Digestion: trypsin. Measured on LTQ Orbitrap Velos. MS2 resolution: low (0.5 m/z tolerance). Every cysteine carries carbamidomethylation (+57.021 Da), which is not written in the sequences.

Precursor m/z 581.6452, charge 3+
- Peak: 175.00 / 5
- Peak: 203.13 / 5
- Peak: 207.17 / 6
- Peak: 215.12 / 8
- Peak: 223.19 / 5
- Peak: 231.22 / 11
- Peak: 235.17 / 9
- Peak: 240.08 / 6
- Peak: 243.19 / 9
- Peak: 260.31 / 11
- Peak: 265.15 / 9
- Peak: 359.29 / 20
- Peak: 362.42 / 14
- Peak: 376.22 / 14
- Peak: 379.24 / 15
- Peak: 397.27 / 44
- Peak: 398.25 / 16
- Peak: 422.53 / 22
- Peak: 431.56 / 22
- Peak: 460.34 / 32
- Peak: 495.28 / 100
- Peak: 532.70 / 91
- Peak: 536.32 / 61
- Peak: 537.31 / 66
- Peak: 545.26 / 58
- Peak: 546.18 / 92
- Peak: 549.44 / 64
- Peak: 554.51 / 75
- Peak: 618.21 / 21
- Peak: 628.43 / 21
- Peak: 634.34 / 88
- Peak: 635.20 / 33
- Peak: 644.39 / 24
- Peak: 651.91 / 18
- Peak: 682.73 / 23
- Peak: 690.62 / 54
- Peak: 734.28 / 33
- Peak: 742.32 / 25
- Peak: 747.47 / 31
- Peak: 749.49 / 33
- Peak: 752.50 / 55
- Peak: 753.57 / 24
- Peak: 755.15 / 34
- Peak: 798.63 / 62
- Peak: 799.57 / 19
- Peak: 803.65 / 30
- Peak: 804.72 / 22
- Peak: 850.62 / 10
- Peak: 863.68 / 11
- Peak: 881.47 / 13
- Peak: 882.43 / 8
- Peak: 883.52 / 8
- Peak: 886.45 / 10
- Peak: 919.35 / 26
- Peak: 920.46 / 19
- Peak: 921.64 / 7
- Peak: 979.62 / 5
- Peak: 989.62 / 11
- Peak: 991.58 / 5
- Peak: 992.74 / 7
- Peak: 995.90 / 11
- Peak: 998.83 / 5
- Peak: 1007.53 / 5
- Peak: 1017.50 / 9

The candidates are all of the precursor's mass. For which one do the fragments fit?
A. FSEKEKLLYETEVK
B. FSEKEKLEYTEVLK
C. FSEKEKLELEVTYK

It is B, FSEKEKLEYTEVLK.

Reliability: secure, 99%
Peak assignments: 260.31 (y2); 359.29 (y3); 752.50 (y6); 881.47 (y7); 690.62 (y11²⁺); 755.15 (y12²⁺); 798.63 (y13²⁺); 532.70 (y13³⁺); 235.17 (b2); 749.49 (b6); 991.58 (b8); 628.43 (b10²⁺); 742.32 (b12²⁺); 495.28 (b12³⁺); 243.19 (y2-NH3); 207.17 (a2); 753.57 (y6 13C); 882.43 (y7 13C)